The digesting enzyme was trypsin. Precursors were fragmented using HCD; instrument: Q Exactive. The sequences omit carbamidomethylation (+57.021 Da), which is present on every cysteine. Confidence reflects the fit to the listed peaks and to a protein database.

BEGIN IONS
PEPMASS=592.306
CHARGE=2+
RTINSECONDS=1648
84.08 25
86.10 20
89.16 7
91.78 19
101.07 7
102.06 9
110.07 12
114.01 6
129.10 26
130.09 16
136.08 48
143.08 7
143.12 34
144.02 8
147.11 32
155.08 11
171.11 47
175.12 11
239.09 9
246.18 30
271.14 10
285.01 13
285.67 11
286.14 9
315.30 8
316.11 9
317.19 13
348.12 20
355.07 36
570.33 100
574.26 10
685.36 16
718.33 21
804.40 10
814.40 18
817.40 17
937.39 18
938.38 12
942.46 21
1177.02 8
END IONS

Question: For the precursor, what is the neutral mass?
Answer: 1182.597 Da, the result of (m/z minus 1.00728) times 2.

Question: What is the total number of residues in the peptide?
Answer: Residues: 13.

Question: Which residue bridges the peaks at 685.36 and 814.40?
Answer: A difference of 129.04 is observed; it matches glutamate (E), residue mass 129.04.

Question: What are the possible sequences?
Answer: {"VAAGAEDPGVAAR": "99%"}

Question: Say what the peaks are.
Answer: 570.33 = y6, 171.11 = b2, 143.12 = a2, 942.46 = y10, 814.40 = y8, 685.36 = y7, 317.19 = y3, 175.12 = y1, 285.67 = y6++, 271.14 = internal AAGA, 102.06 = Imm-E, 316.11 = internal AED